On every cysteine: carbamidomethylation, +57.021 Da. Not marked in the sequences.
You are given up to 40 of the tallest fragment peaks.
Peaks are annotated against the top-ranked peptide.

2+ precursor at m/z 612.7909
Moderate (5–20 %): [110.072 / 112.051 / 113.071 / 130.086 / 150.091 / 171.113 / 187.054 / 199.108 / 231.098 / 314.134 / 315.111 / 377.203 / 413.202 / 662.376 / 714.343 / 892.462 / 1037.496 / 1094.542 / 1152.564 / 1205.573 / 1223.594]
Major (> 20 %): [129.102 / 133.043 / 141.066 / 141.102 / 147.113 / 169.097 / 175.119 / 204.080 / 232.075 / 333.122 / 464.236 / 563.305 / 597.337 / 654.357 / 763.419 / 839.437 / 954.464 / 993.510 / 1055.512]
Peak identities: 204.080 a2 | 464.236 y4 | 232.075 b2 | 993.510 y9 | 133.043 a1 | 563.305 y5 | 763.419 y7 | 129.102 y1-H2O | 147.113 y1 | 333.122 b3 | 892.462 y8 | 377.203 y3 | 662.376 y6 | 130.086 y1-NH3 | 231.098 int TE | 315.111 b3-H2O
Shortlist:
1. CATETVVSTEK - almost certain, 99%
Modifications: only the fixed ones
Formula: C49H85N13O21S
Calculated monoisotopic mass: 1223.5704 Da
Backbone bonds with an ion: 8 of 10
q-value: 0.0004
Protein match: Uncharacterized protein LOC118265808 isoform X1 (LOC118265808, A0A9R0CZK3)
Location: 56-66
Protein's organism: Spodoptera frugiperda
Measured neutral mass: 1223.567 Da
Order taken from the database: C1-A2, T9-E10

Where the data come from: The study covers Spodoptera frugiperda and Trichoplusia ni. Sample details: strain: Sf21; material: cells; extract: tryptic peptides, high pH reversed-phase prefractionated; method: MaxQuant Andromeda peak list, HCD FTMS. Proteolysis was carried out with trypsin. Fragments with a clear isotope pattern were recalculated as singly charged ions.